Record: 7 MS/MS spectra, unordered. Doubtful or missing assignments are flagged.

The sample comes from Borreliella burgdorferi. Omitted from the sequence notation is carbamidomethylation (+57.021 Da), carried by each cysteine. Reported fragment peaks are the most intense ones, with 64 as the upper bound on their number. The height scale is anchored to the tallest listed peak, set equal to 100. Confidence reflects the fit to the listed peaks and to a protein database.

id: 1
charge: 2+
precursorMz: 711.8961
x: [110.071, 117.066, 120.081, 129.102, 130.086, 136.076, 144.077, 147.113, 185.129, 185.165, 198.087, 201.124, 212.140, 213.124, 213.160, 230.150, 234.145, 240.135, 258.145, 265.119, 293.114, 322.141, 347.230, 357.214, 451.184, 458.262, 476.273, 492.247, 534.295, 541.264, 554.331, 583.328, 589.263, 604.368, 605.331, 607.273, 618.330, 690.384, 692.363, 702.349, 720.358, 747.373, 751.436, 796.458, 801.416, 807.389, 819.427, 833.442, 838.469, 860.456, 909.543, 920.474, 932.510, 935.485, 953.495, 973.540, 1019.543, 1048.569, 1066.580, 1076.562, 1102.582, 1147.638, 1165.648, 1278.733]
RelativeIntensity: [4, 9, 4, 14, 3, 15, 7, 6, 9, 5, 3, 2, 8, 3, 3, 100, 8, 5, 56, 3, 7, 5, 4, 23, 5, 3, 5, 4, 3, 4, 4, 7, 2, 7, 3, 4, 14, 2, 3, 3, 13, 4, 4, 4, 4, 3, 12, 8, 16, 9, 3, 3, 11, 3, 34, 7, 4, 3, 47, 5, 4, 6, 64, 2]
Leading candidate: KEYIAN[+0.9840]VIKN[+0.9840]TK
Estimated confidence: confident
Elemental formula: C64H107N15O21
Order not shown by the fragments: K1-E2, Y3-I4, K9-T11
Peak annotations:
* 230.150 = a2
* 1165.648 = y10
* 258.145 = b2
* 357.214 = internal IKN[+0.9840]
* 136.076 = imm(Y)
* 129.102 = y1-H2O
* 720.358 = b6
* 819.427 = b7
* 932.510 = b8
* 185.129 = internal IA
* 583.328 = y10^2
* 604.368 = y5
* 293.114 = internal EY
* 147.113 = y1
* 1147.638 = y10-H2O
* 240.135 = b2-H2O
* 185.165 = internal VI-CO
* 801.416 = b7-H2O
* 130.086 = y1-NH3
* 692.363 = a6
* 534.295 = b4
* 213.160 = internal VI
* 458.262 = internal IKN[+0.9840]T
* 605.331 = b5
* 265.119 = internal EY-CO
* 702.349 = b6-H2O

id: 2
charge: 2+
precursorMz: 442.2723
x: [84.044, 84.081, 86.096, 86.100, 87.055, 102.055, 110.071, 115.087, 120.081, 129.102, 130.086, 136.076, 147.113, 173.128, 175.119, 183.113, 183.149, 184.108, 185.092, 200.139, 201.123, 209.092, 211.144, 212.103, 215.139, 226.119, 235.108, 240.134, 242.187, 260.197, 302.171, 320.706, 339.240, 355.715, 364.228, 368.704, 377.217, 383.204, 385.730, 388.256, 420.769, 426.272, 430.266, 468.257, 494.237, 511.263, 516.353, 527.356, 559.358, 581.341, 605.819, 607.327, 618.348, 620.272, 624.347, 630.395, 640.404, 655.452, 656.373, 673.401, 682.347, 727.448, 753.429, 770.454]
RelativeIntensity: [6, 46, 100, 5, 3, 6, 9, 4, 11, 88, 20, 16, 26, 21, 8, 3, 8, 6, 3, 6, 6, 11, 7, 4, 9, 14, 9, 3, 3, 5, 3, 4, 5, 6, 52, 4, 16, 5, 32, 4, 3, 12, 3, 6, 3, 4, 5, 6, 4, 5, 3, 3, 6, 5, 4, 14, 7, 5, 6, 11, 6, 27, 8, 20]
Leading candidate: [+42.0106]-IPNKQIK selected as M+1
Estimated confidence: fairly confident
Elemental formula: C40H71N11O11
Order not shown by the fragments: none
Peak annotations:
* 86.096 = imm(L/I)
* 129.102 = y1-H2O
* 364.228 = y6^2
* 84.081 = imm(K-NH3)
* 727.448 = y6
* 147.113 = y1
* 130.086 = y1-NH3
* 630.395 = y5
* 355.715 = y6-NH3^2
* 84.044 = imm(Q-NH3)
* 468.257 = internal PNKQ
* 581.341 = internal PNKQI
* 260.197 = y2
* 516.353 = y4
* 388.256 = y3
* 242.187 = y2-H2O
* 87.055 = imm(N)

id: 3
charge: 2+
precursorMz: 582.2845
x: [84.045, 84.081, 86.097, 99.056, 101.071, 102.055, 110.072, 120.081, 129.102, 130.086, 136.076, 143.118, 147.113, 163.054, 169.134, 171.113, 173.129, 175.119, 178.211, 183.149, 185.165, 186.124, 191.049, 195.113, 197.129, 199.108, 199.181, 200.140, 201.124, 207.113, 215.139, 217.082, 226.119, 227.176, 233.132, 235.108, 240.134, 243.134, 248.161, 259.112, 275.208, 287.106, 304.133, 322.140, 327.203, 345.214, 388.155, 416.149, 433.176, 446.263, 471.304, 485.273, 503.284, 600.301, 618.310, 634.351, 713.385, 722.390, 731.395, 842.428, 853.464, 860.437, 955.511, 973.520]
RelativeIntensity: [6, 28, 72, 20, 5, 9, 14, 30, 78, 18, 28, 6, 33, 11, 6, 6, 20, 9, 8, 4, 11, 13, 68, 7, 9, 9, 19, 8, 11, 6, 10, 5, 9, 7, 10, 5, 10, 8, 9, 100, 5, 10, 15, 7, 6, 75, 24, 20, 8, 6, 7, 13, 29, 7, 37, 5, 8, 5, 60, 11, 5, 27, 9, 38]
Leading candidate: [+42.0106]-M[+15.9949]LELDGTPTK selected as M+1
Estimated confidence: fairly confident
Elemental formula: C49H83N11O19S
Order not shown by the fragments: none
Peak annotations:
* 129.102 = y1-H2O
* 345.214 = y3
* 86.097 = imm(L/I)
* 731.395 = y7
* 973.520 = y9
* 618.310 = y6
* 147.113 = y1
* 503.284 = y5
* 84.081 = imm(K-NH3)
* 860.437 = y8
* 130.086 = y1-NH3
* 485.273 = y5-H2O
* 842.428 = y8-H2O
* 248.161 = y2
* 102.055 = imm(E)
* 955.511 = y9-H2O
* 713.385 = y7-H2O
* 600.301 = y6-H2O
* 327.203 = y3-H2O
* 446.263 = y4
* 84.045 = imm(E-H2O)

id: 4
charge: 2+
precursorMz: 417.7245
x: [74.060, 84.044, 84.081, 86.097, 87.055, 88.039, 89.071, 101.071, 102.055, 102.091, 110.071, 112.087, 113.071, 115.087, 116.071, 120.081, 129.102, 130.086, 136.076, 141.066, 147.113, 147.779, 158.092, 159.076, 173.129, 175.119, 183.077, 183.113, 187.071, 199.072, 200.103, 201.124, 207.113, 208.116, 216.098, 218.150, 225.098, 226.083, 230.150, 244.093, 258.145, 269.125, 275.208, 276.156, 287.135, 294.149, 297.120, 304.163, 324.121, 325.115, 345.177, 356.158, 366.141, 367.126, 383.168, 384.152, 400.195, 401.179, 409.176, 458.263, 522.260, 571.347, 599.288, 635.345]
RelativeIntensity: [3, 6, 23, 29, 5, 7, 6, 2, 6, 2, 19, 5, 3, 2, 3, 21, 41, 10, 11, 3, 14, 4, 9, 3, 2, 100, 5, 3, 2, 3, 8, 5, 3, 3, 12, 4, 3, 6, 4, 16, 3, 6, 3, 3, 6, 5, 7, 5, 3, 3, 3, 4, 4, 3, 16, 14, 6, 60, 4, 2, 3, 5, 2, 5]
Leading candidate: unidentified

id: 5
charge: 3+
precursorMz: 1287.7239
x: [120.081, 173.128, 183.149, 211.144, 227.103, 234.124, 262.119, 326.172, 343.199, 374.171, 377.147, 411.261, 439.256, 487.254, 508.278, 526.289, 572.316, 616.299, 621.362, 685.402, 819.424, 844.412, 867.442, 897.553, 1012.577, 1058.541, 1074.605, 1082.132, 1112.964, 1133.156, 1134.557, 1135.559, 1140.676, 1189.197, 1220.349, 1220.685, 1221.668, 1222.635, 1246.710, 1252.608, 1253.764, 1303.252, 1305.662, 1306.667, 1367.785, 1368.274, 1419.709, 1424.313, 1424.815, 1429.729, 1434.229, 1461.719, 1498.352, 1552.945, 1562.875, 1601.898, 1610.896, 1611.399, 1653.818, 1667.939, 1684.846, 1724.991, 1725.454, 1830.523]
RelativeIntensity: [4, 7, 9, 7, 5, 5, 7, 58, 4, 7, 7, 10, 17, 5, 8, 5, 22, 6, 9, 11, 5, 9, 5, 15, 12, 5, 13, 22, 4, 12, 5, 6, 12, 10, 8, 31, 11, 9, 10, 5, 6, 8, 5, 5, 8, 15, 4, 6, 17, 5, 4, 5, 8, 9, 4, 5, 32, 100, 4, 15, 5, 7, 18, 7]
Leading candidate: not identified

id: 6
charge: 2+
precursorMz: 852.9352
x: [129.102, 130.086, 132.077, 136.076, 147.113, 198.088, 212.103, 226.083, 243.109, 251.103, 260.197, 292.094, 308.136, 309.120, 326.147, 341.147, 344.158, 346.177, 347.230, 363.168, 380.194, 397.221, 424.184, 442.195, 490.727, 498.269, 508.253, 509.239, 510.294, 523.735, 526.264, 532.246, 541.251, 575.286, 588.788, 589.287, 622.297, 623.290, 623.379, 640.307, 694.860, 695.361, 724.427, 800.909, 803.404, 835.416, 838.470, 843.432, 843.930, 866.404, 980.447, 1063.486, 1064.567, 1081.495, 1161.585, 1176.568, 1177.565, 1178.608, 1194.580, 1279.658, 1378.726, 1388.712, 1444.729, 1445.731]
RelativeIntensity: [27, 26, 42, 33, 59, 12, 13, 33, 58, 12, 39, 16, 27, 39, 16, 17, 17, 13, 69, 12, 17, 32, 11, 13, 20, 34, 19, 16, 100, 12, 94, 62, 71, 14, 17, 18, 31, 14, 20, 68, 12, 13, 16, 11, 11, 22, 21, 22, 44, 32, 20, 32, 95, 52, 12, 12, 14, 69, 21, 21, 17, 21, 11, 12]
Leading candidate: unassigned

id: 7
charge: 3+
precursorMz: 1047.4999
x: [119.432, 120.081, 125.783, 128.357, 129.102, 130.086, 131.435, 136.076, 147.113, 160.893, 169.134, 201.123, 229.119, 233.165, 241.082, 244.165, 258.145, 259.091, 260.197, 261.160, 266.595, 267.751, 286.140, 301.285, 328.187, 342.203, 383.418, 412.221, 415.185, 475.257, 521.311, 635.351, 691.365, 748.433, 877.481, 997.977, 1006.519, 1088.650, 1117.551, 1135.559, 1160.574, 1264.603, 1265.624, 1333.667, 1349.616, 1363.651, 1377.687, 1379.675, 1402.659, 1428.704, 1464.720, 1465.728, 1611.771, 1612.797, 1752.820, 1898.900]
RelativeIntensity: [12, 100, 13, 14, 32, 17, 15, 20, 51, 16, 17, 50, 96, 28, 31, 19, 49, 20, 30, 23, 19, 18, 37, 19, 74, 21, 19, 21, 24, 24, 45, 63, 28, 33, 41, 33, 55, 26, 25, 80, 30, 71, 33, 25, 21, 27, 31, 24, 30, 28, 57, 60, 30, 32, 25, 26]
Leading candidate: DGIETGLNAGGHSATFFSLEEEEINNFIK selected as M+1
Estimated confidence: leaning
Could also be: DGIETGLN[+0.9840]AGGHSATFFSLEEEEINNFIK (doubtful)
Either deamidation, or the instrument picked a heavier isotope.
Peak annotations, taking the likeliest candidate:
* 120.081 = imm(F)
* 1135.559 = y9
* 1264.603 = y10
* 635.351 = y5
* 1465.728 = y12 13C
* 1464.720 = y12
* 1006.519 = y8
* 147.113 = y1
* 201.123 = internal SL
* 258.145 = a3
* 521.311 = y4
* 877.481 = y7
* 286.140 = b3
* 1265.624 = y10 13C
* 748.433 = y6
* 129.102 = y1-H2O
* 1612.797 = y13 13C
* 1377.687 = y11
* 241.082 = internal EE-H2O
* 1611.771 = y13
* 260.197 = y2
* 1117.551 = y9-H2O
* 415.185 = b4
* 261.160 = y4^2
* 259.091 = internal EE
* 130.086 = y1-NH3